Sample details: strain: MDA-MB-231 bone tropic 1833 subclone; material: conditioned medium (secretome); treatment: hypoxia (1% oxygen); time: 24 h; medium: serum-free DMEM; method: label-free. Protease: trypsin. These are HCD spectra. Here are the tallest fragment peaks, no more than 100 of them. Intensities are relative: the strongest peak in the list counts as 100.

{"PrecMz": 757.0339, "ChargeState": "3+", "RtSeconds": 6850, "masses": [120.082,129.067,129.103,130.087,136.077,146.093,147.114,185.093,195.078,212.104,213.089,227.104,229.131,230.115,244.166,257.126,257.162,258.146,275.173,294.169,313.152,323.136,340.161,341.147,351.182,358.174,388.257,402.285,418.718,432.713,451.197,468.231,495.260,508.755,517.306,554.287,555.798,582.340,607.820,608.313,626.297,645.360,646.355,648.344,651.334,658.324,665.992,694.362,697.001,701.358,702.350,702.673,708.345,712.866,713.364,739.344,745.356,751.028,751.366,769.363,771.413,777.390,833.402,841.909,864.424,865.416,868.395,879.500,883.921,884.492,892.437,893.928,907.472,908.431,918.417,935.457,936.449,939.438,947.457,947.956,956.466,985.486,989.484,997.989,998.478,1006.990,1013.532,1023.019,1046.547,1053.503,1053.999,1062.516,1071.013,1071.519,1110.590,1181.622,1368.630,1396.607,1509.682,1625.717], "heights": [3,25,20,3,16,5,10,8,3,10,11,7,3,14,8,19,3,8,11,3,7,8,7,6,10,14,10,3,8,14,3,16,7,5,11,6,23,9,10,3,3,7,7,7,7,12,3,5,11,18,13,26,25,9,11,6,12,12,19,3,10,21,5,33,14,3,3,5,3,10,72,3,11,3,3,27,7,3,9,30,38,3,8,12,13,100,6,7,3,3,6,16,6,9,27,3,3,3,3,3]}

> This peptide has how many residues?
Residue count: 19.

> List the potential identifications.
- GAQTQTEEEMTRYVQELQK: 99%

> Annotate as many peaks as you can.
b2 129.067; y1-H2O 129.103; y1-NH3 130.087; Y immonium 136.077; y1 147.114; internal-QT-H2O 212.104; a3 229.131; internal-QT 230.115; b3 257.126; y2-H2O 257.162; y2-NH3 258.146; y2 275.173; b4-H2O 340.161; b4-NH3 341.147; b4 358.174; y3 388.257; y4 517.306; y5 645.360; y10^2+ 648.344; y11^2+ 712.866; y11^2+ iso1 713.364; parent-H2O^3+ 751.028; parent-NH3^3+ 751.366; y12^2+ 777.390; y13-NH3^2+ 833.402; y13^2+ 841.909; b15-NH3^2+ 868.395; y14-NH3^2+ 883.921; y14^2+ 892.437; y15-H2O^2+ 947.457; y15-NH3^2+ 947.956; y15^2+ 956.466; y16-H2O^2+ 997.989; y16-NH3^2+ 998.478; y16^2+ 1006.990; y17-NH3^2+ 1062.516; y17^2+ 1071.013; y17^2+ iso1 1071.519

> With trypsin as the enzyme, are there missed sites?
It contains 1, located after R12.